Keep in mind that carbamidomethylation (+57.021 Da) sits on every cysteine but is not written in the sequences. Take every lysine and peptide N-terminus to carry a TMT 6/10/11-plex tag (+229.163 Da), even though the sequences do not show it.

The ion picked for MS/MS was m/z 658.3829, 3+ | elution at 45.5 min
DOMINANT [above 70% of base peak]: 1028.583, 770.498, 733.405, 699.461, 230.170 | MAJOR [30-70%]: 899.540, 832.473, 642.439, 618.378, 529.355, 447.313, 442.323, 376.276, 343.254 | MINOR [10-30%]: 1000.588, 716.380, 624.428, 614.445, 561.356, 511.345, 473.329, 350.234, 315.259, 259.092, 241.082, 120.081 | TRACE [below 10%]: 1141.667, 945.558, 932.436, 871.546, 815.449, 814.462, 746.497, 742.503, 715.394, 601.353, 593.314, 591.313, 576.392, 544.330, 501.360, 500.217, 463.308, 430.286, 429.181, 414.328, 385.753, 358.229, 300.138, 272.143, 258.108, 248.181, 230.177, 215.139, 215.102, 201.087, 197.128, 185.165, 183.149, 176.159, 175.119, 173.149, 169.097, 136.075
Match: LVSIGAEEIVDGNAK (confidence 0.99)
Mods: only the fixed ones
Formula: C81[13C]8H151N19[15N]2O28
Precursor error: +1.1 ppm
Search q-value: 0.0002
Measured neutral mass: 1972.127 Da
Interpreted peaks: 201.087 int. AE, 215.102 int. VD, 230.170 tag ion, 241.082 int. EE-H2O, 258.108 int. GAE, 259.092 int. EE, 315.259 a1, 343.254 b1, 376.276 y1, 414.328 a2, 430.286 y2-NH3, 442.323 b2, 447.313 y2, 501.360 a3, 511.345 b3-H2O, 529.355 b3, 544.330 y3-NH3, 561.356 y3, 593.314 y9-H2O++, 601.353 y4-NH3, 614.445 a4, 618.378 y4, 624.428 b4-H2O, 642.439 b4, 699.461 b5, 715.394 y5-H2O, 716.380 y5-NH3, 733.405 y5, 742.503 a6, 770.498 b6, 814.462 y6-H2O, 815.449 y6-NH3, 832.473 y6, 871.546 a7, 899.540 b7, 945.558 y7, 1000.588 a8, 1028.583 b8, 1141.667 b9

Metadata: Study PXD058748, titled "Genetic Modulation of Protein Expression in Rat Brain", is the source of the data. Biological source: Rattus norvegicus. The protease used was trypsin. How were the spectra acquired? On Orbitrap Fusion, using HCD.